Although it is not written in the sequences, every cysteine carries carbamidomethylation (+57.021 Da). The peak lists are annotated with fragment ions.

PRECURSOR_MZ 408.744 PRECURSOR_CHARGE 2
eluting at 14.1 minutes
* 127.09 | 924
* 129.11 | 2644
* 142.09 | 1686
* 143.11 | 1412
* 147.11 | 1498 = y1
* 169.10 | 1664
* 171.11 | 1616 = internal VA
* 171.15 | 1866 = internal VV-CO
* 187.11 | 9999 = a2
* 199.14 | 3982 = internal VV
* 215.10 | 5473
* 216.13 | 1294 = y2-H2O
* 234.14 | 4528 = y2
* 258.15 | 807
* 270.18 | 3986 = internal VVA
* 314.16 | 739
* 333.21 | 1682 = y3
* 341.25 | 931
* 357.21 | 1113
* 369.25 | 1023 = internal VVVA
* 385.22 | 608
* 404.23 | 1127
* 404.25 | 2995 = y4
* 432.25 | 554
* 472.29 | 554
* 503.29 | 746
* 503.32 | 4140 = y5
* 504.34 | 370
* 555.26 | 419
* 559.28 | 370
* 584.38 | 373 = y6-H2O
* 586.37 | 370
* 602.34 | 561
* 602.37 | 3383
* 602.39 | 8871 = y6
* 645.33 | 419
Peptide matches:
- DVVVAVSK: 0.99
PTMs: none
Formula: C36H65N9O12
Calculated monoisotopic mass: 815.4753 Da
Share of listed intensity explained: 64%
Cleavages seen: 6 of 7
Observed mass: 815.473 Da

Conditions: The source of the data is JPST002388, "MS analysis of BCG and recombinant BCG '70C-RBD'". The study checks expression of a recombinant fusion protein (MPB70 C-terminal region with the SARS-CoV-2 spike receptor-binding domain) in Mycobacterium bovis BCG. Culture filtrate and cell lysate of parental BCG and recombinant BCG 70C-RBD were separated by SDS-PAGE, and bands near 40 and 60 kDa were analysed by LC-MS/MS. Recorded for this sample: organism: Mycobacterium bovis BCG; medium: Sauton medium; extract: SDS-PAGE gel band, in-gel trypsin digest. Peptides were produced with trypsin as the protease. Run on TripleTOF 5600.